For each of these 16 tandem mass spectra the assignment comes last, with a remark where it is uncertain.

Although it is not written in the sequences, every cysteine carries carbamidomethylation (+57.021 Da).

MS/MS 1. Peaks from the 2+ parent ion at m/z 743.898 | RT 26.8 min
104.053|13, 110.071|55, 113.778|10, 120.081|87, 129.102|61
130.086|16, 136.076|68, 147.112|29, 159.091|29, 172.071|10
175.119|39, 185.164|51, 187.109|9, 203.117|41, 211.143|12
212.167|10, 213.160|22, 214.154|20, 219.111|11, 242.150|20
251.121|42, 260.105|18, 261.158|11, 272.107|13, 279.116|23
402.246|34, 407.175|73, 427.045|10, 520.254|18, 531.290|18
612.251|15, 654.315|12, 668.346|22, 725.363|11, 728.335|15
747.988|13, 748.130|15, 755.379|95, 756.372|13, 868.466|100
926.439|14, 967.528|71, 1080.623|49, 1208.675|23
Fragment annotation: 175.119 (y1 +R), 402.246 (y4 +GGI), 531.290 (y5 +E), 668.346 (y6 +H), 755.379 (y7 +S), 868.466 (y8 +I), 967.528 (y9 +V), 1080.623 (y10 +L), 1208.675 (y11 +Q), 279.116 (b2 +FM), 407.175 (b3 +Q), 520.254 (b4 +L), 251.121 (a2), 185.164 (internal-LV-CO), 213.160 (internal-LV), 214.154 (internal-QL-CO), 242.150 (internal-QL), 260.105 (internal-MQ), 104.053 (imm(M)), 110.071 (imm(H)), 120.081 (imm(F))
Best candidate: FMQLVISHEGGIR
Reliability: 99%

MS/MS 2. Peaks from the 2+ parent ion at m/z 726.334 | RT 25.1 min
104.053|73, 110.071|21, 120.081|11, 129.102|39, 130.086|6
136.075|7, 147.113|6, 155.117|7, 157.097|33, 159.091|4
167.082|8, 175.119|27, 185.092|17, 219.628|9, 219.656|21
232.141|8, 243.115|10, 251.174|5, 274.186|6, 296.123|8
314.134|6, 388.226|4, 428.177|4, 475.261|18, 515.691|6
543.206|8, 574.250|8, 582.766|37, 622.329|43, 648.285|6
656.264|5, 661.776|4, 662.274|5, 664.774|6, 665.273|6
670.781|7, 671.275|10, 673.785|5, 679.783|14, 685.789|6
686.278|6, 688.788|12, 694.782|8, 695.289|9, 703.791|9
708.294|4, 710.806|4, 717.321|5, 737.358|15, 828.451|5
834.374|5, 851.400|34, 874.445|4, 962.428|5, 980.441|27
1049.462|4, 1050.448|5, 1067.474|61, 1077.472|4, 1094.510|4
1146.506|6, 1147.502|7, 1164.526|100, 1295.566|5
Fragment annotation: 175.119 (y1 +R), 274.186 (y2 +V), 388.226 (y3 +N), 475.261 (y4 +S), 622.329 (y5 +F), 737.358 (y6 +D), 851.400 (y7 +N), 980.441 (y8 +E), 1067.474 (y9 +S), 1164.526 (y10 +P), 582.766 (y10++), 1295.566 (y11 +M), 648.285 (y11++), 157.097 (b2 +GV), 834.374 (y7-NH3), 962.428 (y8-H2O), 1049.462 (y9-H2O), 1050.448 (y9-NH3), 1146.506 (y10-H2O), 1147.502 (y10-NH3), 574.250 (y10-NH3++), 129.102 (a2), 717.321 (precursor-H2O++), 167.082 (internal-PS-H2O), 185.092 (internal-PS), 296.123 (internal-PSE-H2O), 314.134 (internal-PSE), 428.177 (internal-PSEN), 543.206 (internal-PSEND), 104.053 (imm(M)), 120.081 (imm(F))
Best candidate: GVMPSENDFSNVR
Reliability: 99%

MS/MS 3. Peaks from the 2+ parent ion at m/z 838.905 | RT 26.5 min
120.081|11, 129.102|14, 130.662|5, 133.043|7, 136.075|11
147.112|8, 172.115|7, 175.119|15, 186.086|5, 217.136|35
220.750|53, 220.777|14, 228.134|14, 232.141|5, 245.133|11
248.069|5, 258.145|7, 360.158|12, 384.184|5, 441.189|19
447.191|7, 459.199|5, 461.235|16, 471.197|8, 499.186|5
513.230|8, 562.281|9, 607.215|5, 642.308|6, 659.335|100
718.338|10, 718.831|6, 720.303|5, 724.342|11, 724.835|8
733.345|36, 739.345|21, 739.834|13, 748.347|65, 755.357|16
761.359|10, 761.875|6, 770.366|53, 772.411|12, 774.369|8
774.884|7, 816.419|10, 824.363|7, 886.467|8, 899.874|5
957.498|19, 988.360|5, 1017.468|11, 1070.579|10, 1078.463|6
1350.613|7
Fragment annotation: 147.112 (y1 +K), 461.235 (y4 +GQE), 562.281 (y5 +T), 659.335 (y6 +P), 772.411 (y7 +I), 886.467 (y8 +N), 957.498 (y9 +A), 1070.579 (y10 +I), 245.133 (b2 +ML), 360.158 (b3 +D), 447.191 (b4 +S), 607.215 (b5 +C), 720.303 (b6 +I), 129.102 (y1-H2O), 258.145 (y2-H2O), 642.308 (y6-NH3), 217.136 (a2), 384.184 (internal-PTGQ), 459.199 (internal-CIAN), 513.230 (internal-PTGQE), 133.043 (imm(C(cam)))
Best candidate: MLDSCIANIPTGQEK
Reliability: 99%

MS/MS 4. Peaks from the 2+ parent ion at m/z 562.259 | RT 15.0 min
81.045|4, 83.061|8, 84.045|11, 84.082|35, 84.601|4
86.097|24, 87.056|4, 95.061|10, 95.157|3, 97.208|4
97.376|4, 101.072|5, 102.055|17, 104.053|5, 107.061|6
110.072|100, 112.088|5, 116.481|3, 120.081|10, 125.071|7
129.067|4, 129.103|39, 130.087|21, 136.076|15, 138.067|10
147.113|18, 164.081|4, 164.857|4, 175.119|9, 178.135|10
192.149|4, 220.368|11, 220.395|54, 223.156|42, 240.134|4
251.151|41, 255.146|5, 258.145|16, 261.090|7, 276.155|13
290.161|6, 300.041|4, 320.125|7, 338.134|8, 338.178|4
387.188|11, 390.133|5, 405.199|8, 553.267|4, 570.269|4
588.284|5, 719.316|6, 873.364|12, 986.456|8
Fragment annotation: 147.113 (y1 +K), 276.155 (y2 +E), 405.199 (y3 +E), 873.364 (y7), 986.456 (y8 +L), 251.151 (b2 +HL), 338.178 (b3 +S), 588.284 (b5 +SY), 719.316 (b6 +M), 129.103 (y1-H2O), 130.087 (y1-NH3), 258.145 (y2-H2O), 387.188 (y3-H2O), 570.269 (b5-H2O), 223.156 (a2), 261.090 (internal-ME), 320.125 (internal-SSY-H2O), 338.134 (internal-SSY), 390.133 (internal-MEE), 84.045 (imm(E-H2O)), 84.082 (imm(K-NH3)), 86.097 (imm(L/I)), 102.055 (imm(E)), 104.053 (imm(M)), 110.072 (imm(H)), 136.076 (imm(Y))
Best candidate: HLSSYMEEK
Reliability: 99%

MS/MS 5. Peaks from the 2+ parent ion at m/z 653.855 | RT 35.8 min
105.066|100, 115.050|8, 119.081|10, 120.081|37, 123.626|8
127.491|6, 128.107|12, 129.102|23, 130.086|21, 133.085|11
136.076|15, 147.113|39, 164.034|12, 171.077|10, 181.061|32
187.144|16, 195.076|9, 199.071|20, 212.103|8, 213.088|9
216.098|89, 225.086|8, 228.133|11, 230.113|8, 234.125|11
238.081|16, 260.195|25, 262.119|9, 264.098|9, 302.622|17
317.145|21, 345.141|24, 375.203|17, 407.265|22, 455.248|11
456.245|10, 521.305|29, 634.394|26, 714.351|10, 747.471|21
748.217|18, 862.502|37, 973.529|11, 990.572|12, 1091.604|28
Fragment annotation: 147.113 (y1 +K), 260.195 (y2 +L), 407.265 (y3 +F), 521.305 (y4 +N), 634.394 (y5 +L), 747.471 (y6 +L), 862.502 (y7 +D), 990.572 (y8 +Q), 1091.604 (y9 +T), 216.098 (b2 +SQ), 317.145 (b3 +T), 129.102 (y1-H2O), 130.086 (y1-NH3), 973.529 (y8-NH3), 199.071 (b2-NH3), 212.103 (internal-QT-H2O), 228.133 (internal-LN), 230.113 (internal-QT), 234.125 (internal-NF-CO), 262.119 (internal-NF), 345.141 (internal-TQD), 375.203 (internal-LNF), 456.245 (internal-DLLN), 120.081 (imm(F))
Best candidate: SQTQDLLNFLK
Reliability: 99%

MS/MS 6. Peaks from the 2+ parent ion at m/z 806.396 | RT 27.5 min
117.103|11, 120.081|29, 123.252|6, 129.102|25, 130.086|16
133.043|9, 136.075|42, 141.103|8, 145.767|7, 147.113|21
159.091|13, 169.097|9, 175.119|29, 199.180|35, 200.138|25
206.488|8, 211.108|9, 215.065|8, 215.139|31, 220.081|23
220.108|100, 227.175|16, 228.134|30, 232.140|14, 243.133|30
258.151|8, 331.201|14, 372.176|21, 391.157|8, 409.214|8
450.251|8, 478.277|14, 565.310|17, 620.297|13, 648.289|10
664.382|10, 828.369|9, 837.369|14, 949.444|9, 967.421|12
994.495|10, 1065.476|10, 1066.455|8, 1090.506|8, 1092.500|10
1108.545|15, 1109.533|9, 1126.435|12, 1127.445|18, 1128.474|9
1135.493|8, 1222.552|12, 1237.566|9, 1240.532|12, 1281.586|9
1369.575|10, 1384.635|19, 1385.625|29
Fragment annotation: 175.119 (y1 +R), 409.214 (y3 +FS), 565.310 (y5 +GV), 664.382 (y6 +V), 994.495 (y9 +SNE), 1108.545 (y10 +N), 1237.566 (y11 +E), 1384.635 (y12 +F), 228.134 (b2 +VQ), 1090.506 (y10-H2O), 211.108 (b2-NH3), 200.138 (a2), 120.081 (imm(F))
Best candidate: VQFENSNEVGVFSR
Reliability: 99%

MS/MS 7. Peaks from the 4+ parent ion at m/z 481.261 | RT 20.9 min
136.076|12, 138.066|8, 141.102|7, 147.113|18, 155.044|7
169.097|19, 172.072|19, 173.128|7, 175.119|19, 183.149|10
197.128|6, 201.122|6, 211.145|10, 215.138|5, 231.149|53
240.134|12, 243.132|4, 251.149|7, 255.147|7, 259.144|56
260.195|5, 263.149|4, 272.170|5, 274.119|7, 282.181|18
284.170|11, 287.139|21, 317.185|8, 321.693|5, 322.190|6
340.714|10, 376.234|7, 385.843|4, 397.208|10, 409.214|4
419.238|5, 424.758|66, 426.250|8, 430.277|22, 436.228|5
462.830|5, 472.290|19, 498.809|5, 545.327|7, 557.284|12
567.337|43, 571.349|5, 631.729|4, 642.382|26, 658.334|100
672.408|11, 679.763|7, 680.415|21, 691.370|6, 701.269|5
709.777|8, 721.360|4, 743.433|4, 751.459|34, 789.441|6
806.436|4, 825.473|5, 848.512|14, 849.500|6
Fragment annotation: 147.113 (y1 +K), 260.195 (y2 +I), 240.134 (b2-H2O), 136.076 (imm(Y))
Best candidate: EKIENGLHYEAHQLIK
Reliability: 60%
Competing matches: another sequence or form 40%

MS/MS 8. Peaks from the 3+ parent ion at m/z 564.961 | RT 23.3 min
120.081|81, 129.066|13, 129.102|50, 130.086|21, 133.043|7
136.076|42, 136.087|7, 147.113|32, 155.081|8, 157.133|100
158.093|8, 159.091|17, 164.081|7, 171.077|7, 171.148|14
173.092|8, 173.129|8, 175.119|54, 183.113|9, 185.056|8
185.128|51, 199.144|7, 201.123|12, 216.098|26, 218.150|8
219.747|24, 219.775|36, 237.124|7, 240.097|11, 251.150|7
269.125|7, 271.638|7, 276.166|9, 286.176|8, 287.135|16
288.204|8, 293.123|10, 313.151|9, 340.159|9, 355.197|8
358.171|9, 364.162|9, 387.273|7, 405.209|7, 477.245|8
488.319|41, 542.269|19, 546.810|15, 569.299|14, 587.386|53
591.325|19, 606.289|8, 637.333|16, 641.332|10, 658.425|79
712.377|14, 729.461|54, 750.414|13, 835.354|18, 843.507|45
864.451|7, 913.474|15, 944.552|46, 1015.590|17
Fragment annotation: 147.113 (y1 +K), 218.150 (y2 +A), 183.113 (y3++ +F), 637.333 (y6 +GTN), 750.414 (y7 +L), 913.474 (y8 +Y), 185.128 (b2 +AI), 129.102 (y1-H2O), 130.086 (y1-NH3), 201.123 (y2-NH3), 157.133 (a2), 120.081 (imm(F)), 136.076 (imm(Y))
Best candidate: AIQAATSHYLGTNFAK
Reliability: 90%

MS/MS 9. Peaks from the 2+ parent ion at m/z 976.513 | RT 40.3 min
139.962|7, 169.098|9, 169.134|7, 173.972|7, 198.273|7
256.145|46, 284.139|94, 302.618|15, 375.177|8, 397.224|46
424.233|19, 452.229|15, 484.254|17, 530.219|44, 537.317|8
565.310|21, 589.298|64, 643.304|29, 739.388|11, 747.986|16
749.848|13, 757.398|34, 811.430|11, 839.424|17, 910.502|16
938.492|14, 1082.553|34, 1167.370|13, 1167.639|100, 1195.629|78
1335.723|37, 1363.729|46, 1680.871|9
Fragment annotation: 589.298 (y5), 1680.871 (y16), 530.219 (b4), 643.304 (b5 +I), 839.424 (b7 +PV), 938.492 (b8 +V), 1082.553 (b10 +SG), 1195.629 (b11 +I), 1363.729 (b13 +PA), 811.430 (a7), 910.502 (a8), 1167.639 (a11), 1335.723 (a13), 169.098 (internal-PA), 256.145 (internal-PW-CO), 284.139 (internal-PW), 397.224 (internal-PWL), 452.229 (internal-PAPW), 484.254 (internal-PWLS), 565.310 (internal-PAPWL)
Best candidate: DREEIPVVSGIPAPWLSS
Reliability: 90%

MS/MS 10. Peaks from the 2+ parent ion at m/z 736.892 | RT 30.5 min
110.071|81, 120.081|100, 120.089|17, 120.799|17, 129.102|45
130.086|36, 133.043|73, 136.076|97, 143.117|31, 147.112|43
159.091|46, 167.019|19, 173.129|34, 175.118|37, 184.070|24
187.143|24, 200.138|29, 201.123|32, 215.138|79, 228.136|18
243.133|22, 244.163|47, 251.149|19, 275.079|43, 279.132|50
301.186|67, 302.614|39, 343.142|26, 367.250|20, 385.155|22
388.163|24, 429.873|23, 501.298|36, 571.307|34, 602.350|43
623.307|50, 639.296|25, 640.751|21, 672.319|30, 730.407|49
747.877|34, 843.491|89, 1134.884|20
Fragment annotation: 147.112 (y1 +K), 244.163 (y2 +P), 301.186 (y3 +G), 501.298 (y5 +SL), 602.350 (y6 +T), 730.407 (y7 +Q), 843.491 (y8 +L), 243.133 (b2 +EI), 129.102 (y1-H2O), 130.086 (y1-NH3), 385.155 (b3-H2O), 215.138 (a2), 388.163 (internal-ICN), 133.043 (imm(C(cam)))
Best candidate: EICNILQTSLGPK
Reliability: 99%

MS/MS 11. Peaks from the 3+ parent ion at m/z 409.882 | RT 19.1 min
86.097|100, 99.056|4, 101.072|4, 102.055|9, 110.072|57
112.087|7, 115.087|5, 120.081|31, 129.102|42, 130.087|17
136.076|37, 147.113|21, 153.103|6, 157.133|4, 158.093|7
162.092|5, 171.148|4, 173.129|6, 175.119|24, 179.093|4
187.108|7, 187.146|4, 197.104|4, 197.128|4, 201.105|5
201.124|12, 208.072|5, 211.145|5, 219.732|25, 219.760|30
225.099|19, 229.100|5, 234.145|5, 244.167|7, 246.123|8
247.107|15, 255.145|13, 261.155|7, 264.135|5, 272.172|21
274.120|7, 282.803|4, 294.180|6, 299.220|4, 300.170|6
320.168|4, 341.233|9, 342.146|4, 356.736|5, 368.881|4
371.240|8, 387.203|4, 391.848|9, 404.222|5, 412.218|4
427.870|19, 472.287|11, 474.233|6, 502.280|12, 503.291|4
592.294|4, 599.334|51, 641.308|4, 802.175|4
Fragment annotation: 175.119 (y1 +R), 272.172 (y2 +P), 371.240 (y3 +V), 502.280 (y4 +M), 599.334 (y5 +P), 300.170 (y5++), 412.218 (y7++ +SH), 158.093 (y1-NH3), 255.145 (y2-NH3), 274.120 (b2-H2O), 387.203 (b3-H2O), 474.233 (b4-H2O), 101.072 (a1), 264.135 (a2), 173.129 (internal-LS-CO), 197.104 (internal-SH-CO), 197.128 (internal-VP), 201.105 (internal-PM-CO), 201.124 (internal-LS), 225.099 (internal-SH), 229.100 (internal-PM), 86.097 (imm(L/I)), 110.072 (imm(H)), 112.087 (imm(R-NH3)), 136.076 (imm(Y))
Best candidate: QYLSHPMVPR
Reliability: 99%

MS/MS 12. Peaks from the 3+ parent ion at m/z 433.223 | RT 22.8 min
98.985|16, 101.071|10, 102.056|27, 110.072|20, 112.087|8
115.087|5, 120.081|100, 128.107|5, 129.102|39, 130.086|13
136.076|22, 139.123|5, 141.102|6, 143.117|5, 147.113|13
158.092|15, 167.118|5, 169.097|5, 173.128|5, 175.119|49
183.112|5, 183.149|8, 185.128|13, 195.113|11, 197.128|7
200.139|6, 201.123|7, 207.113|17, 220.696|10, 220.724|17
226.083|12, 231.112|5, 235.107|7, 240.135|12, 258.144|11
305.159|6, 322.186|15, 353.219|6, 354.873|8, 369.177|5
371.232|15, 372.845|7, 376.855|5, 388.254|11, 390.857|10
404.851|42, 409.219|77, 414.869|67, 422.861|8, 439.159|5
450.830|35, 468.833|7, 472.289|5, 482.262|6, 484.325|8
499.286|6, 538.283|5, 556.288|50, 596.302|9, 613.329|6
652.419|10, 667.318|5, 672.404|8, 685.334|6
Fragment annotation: 175.119 (y1 +R), 322.186 (y2 +F), 409.219 (y3 +S), 556.288 (y4 +F), 685.334 (y5 +E), 258.144 (b2 +KE), 371.232 (b3 +I), 499.286 (b4 +Q), 613.329 (b5 +N), 158.092 (y1-NH3), 305.159 (y2-NH3), 538.283 (y4-H2O), 667.318 (y5-H2O), 240.135 (b2-H2O), 353.219 (b3-H2O), 482.262 (b4-NH3), 596.302 (b5-NH3), 207.113 (internal-FS-CO), 235.107 (internal-FS), 101.071 (imm(Q)), 102.056 (imm(E)), 112.087 (imm(R-NH3)), 120.081 (imm(F))
Best candidate: KEIQNEFSFR
Reliability: 99%

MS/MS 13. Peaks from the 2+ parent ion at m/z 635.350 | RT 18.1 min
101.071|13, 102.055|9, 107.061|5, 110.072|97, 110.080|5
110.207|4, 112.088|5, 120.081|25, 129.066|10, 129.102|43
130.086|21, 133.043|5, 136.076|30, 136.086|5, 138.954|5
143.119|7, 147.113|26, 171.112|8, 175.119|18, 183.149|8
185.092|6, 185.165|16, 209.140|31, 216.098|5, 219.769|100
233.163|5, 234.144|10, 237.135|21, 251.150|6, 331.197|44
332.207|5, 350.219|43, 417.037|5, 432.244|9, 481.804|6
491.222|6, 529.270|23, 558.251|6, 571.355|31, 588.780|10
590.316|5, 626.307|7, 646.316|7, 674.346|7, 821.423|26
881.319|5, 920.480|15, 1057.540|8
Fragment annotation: 147.113 (y1 +K), 234.144 (y2 +S), 331.197 (y3 +P), 432.244 (y4 +T), 674.346 (y6 +NQ), 821.423 (y7 +F), 920.480 (y8 +V), 1057.540 (y9 +H), 529.270 (y9++), 350.219 (b3 +VIH), 129.102 (y1-H2O), 130.086 (y1-NH3), 332.207 (b3-H2O), 185.165 (a2), 185.092 (internal-PS), 209.140 (internal-HV-CO), 237.135 (internal-HV), 251.150 (internal-IH), 491.222 (internal-FNQT), 101.071 (imm(Q)), 110.072 (imm(H)), 120.081 (imm(F))
Best candidate: VIHVFNQTPSK
Reliability: 99%

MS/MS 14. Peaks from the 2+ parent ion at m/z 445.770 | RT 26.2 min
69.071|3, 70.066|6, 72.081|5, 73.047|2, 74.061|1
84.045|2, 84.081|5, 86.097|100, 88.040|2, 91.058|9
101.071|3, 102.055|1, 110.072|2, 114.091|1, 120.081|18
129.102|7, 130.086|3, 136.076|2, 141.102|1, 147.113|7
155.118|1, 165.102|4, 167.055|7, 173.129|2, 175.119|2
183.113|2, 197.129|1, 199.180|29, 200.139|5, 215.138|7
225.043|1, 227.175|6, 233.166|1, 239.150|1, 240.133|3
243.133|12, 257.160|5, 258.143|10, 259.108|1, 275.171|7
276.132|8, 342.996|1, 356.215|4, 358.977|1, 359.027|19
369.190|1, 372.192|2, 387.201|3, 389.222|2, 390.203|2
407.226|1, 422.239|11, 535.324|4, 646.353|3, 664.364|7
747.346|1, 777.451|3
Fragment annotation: 147.113 (y1 +K), 275.171 (y2 +Q), 422.239 (y3 +F), 535.324 (y4 +I), 664.364 (y5 +E), 777.451 (y6 +I), 227.175 (b2 +II), 356.215 (b3 +E), 129.102 (y1-H2O), 130.086 (y1-NH3), 257.160 (y2-H2O), 258.143 (y2-NH3), 646.353 (y5-H2O), 199.180 (a2), 215.138 (internal-IE-CO), 243.133 (internal-IE), 276.132 (internal-FQ), 372.192 (internal-EIF-H2O), 390.203 (internal-EIF), 84.045 (imm(E-H2O)), 84.081 (imm(K-NH3)), 86.097 (imm(L/I)), 101.071 (imm(Q)), 102.055 (imm(E)), 120.081 (imm(F))
Best candidate: IIEIFQK
Reliability: 99%

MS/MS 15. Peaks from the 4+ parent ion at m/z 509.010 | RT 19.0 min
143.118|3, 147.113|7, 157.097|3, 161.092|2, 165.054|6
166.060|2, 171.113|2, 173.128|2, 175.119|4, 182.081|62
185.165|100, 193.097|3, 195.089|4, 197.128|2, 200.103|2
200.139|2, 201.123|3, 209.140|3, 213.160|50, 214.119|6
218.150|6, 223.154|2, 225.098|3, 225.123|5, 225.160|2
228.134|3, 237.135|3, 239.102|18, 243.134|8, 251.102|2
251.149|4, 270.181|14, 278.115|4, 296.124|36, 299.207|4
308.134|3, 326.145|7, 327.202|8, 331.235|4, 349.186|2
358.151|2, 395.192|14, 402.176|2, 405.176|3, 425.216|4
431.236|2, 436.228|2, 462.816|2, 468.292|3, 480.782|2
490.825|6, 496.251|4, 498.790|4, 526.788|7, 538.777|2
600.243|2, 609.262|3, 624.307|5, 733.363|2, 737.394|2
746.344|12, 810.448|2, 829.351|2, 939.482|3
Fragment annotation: 147.113 (y1 +K), 218.150 (y2 +A), 331.235 (y3 +L), 468.292 (y4 +H), 810.448 (y7 +DNI), 939.482 (y8 +E), 538.777 (y9++ +H), 326.145 (b3 +TSH), 425.216 (b4 +V), 496.251 (b5 +A), 624.307 (b6 +Q), 737.394 (b7 +I), 200.139 (y2-H2O), 201.123 (y2-NH3), 308.134 (b3-H2O), 161.092 (a2)
Best candidate: TSHVAQIYGHEDNIHLAK
Reliability: 90%

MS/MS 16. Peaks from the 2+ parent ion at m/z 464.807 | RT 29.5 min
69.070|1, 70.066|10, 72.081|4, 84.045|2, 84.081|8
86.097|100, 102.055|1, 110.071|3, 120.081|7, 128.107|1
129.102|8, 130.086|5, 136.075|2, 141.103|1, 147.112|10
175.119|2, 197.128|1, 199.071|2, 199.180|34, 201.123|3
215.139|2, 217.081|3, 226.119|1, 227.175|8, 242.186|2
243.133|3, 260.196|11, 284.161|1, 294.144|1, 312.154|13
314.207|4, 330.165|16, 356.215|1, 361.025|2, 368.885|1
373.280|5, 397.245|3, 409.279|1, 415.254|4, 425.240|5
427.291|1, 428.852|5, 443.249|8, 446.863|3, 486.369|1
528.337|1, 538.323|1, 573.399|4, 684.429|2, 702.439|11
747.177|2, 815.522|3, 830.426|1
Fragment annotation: 147.112 (y1 +K), 260.196 (y2 +L), 373.280 (y3 +I), 486.369 (y4 +I), 573.399 (y5 +S), 702.439 (y6 +E), 815.522 (y7 +L), 227.175 (b2 +LL), 356.215 (b3 +E), 443.249 (b4 +S), 129.102 (y1-H2O), 130.086 (y1-NH3), 242.186 (y2-H2O), 684.429 (y6-H2O), 425.240 (b4-H2O), 538.323 (b5-H2O), 199.180 (a2), 415.254 (a4), 199.071 (internal-ES-H2O), 201.123 (internal-SI), 215.139 (internal-LE-CO), 217.081 (internal-ES), 243.133 (internal-LE), 312.154 (internal-LES-H2O), 314.207 (internal-SII), 330.165 (internal-LES), 427.291 (internal-SIIL), 84.045 (imm(E-H2O)), 84.081 (imm(K-NH3)), 86.097 (imm(L/I)), 102.055 (imm(E))
Best candidate: LLESIILK
Reliability: 99%

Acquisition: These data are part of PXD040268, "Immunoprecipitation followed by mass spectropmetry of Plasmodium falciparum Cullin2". Source species: Plasmodium falciparum 3D7. The study identifies interaction partners of Plasmodium falciparum Cullin-2 by anti-HA immunoprecipitation and mass spectrometry. Parasites expressing HA-tagged Cullin-2 (cDDHA knock-in, kept on trimethoprim) were compared with wild-type parasite control immunoprecipitates in three experiments. Sample conditions: material: asexual blood-stage parasites (saponin-isolated); genotype: PfCullin-2-cDDHA knock-in (HA-tagged); treatment: bait PfCullin-2-HA; extract: anti-HA immunoprecipitate. Digestion: trypsin. Mass spectrometer: Q Exactive HF. Fragmentation method: HCD.